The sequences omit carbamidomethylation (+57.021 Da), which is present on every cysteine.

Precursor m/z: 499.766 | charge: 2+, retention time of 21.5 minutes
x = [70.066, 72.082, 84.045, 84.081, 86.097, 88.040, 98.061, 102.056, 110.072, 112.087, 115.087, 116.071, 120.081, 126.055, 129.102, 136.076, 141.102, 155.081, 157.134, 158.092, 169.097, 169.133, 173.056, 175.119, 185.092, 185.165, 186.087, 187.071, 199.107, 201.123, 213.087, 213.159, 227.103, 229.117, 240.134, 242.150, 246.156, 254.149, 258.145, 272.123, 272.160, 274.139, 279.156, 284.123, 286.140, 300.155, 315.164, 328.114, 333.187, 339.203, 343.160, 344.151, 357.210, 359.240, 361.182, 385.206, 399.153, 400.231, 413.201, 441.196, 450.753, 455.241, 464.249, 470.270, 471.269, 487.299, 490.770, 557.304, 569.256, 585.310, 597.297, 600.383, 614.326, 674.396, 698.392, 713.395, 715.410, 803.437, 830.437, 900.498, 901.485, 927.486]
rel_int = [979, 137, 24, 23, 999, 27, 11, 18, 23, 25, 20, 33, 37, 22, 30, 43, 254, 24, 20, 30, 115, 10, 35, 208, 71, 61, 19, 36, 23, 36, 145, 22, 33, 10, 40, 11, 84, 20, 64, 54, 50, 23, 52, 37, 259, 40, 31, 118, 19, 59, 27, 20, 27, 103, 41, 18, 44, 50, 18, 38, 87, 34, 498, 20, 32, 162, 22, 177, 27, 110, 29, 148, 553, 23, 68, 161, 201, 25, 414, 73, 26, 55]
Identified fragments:
mz,ion
175.119,y_1
361.182,y_3
557.304,y_5
279.156,y_5^2
614.326,y_6
713.395,y_7
173.056,b_2
286.140,b_3
385.206,b_4
158.092,y_1-NH3
597.297,y_6-NH3
258.145,a_3
155.081,int(GP)
185.165,int(LV-CO)
187.071,int(GE)
201.123,int(DL-CO)
213.159,int(LV)
229.117,int(DL)
254.149,int(VGP)
70.066,imm. P
72.082,imm. V
84.045,imm. E-H2O
86.097,imm. L/I
88.040,imm. D
102.056,imm. E
112.087,imm. R-NH3
Peptide call: GDLVGPVGER [very high]
Modifications: none; Monoisotopic mass: 997.5193 Da; Intensity explained: 51%; Bond coverage: 6 of 9; Precursor neutral mass: 997.517 Da

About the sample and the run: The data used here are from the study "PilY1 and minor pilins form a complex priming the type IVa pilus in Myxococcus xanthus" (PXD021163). Organism(s): Myxococcus xanthus DK 1622. The sample: strain: DK1622 derivative. Digestion was done with trypsin. For these measurements the instrument was Q Exactive.